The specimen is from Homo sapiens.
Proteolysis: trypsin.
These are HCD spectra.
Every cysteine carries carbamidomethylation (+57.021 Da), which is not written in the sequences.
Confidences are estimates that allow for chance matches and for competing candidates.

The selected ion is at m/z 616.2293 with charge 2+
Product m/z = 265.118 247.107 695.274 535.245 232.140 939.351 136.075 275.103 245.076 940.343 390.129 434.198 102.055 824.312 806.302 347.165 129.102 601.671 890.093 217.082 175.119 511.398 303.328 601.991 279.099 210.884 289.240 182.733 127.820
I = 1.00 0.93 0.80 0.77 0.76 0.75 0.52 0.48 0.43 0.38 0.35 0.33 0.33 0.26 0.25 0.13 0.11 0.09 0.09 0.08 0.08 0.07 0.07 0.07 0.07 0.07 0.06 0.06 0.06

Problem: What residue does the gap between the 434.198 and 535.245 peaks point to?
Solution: Observed 101.047, residue mass 101.048, matched to threonine (T).

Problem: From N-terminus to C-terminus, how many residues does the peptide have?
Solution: The peptide is 10 residues long.

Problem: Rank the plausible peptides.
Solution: EYDECTSDGR, 99%

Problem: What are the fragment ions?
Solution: 102.055 -> a1, 136.075 -> immonium Y, 175.119 -> y1, 217.082 -> int(DE-CO), 232.140 -> y2, 245.076 -> int(DE), 265.118 -> a2, 275.103 -> b2-H2O, 347.165 -> y3, 390.129 -> b3-H2O, 434.198 -> y4, 535.245 -> y5, 695.274 -> y6, 806.302 -> y7-H2O, 824.312 -> y7, 939.351 -> y8

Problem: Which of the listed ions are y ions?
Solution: y1, y2, y3, y4, y5, y6, y7 and y8.

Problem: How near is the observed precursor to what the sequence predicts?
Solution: The m/z calculates to 616.2302, so the error is -1.5 ppm.